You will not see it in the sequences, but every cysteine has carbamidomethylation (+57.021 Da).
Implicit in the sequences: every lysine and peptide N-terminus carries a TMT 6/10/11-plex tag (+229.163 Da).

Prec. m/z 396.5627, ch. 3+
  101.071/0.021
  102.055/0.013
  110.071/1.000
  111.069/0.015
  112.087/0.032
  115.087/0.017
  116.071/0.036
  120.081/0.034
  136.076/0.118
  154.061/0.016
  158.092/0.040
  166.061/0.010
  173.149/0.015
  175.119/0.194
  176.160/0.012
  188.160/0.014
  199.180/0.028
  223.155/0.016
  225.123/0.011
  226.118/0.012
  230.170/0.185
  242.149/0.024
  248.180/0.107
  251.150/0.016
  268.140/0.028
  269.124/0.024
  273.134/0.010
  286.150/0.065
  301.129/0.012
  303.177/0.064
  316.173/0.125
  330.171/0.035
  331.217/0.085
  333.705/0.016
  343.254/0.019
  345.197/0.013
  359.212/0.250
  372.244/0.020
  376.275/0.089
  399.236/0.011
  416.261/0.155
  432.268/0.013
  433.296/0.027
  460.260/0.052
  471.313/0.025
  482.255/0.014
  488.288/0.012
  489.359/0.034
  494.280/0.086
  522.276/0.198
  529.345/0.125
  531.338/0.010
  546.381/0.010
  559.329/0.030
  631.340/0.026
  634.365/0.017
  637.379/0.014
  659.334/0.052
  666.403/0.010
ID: EYHLIQR - 0.99
Modified residues: only the fixed ones; Monoisotopic mass: 1186.6661 Da; Explained intensity: 76%; Neutral mass: 1186.666 Da; Order not fixed by the main ion series: none
Labelled peaks:
- 175.119: y1
- 303.177: y2
- 416.261: y3
- 529.345: y4
- 666.403: y5
- 333.705: y5^2+
- 359.212: b1
- 522.276: b2
- 659.334: b3
- 330.171: b3^2+
- 158.092: y1-NH3
- 286.150: y2-NH3
- 399.236: y3-NH3
- 331.217: a1
- 494.280: a2
- 631.340: a3
- 223.155: HL-CO internal
- 242.149: IQ internal
- 251.150: HL internal
- 273.134: YH-CO internal
- 301.129: YH internal
- 101.071: imm(Q)
- 102.055: imm(E)
- 110.071: imm(H)
- 112.087: imm(R-NH3)
- 136.076: imm(Y)
- 230.170: intact tag

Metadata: The biological source of the sample is Oreochromis niloticus niloticus. Tissue lysis in urea/SDS, reduction, alkylation, trypsin digestion, TMT labelling, pooling, high-pH reversed-phase fractionation, then nanoLC C18 with Q Exactive MS/MS (m/z 350-1300). Sample details: fraction: 10. enzyme=trypsin. Data were collected with HCD fragmentation on Q Exactive.